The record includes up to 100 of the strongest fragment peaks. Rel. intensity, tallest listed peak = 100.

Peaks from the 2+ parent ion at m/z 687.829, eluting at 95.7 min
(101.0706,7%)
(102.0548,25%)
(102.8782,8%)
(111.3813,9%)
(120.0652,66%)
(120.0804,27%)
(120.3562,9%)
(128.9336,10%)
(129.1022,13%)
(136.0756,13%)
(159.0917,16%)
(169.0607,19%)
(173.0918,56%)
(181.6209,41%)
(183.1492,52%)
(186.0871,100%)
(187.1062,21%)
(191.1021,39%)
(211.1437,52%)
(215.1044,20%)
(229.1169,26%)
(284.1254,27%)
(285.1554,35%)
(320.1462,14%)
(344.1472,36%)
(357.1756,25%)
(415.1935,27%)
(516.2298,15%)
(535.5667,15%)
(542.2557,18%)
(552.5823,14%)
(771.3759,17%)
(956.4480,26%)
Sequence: GQVEQWLDVEAT [confident]
PTMs: none; Share of listed intensity explained: 63%; Backbone bonds with an ion: 7 of 11; Specificity: one end was not made by the enzyme; Order not shown by the fragments: G1-Q2, E4-Q5, W6-D8
Peak identities: {"immonium Q": 101.0706, "y1-H2O+": 102.0548, "y1+": 120.0652, "immonium W": 159.0917, "b2-NH3+": 169.0607, "y2-H2O+": 173.0918, "b2+": 186.0871, "internal DV-CO": 187.1062, "y2+": 191.1021, "internal DV": 215.1044, "internal VE": 229.1169, "b3+": 285.1554, "y3+": 320.1462, "internal DVE": 344.1472, "internal QVE": 357.1756, "y5-H2O+": 516.2298, "b5+": 542.2557, "b8+": 956.4480}

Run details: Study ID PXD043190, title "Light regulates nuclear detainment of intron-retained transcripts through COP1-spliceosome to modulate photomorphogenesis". Sample: Arabidopsis thaliana. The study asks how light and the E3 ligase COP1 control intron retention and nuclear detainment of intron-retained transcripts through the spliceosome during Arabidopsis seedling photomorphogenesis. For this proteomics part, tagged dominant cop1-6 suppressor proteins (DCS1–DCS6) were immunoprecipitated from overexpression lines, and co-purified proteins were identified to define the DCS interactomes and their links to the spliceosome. Sample details: genotype: DCS1 overexpression (YFP tag); treatment: immunoprecipitation bait DCS1 (YFP tag). The peptides result from digestion with trypsin. The instrument was Orbitrap Fusion, and the fragmentation method was HCD.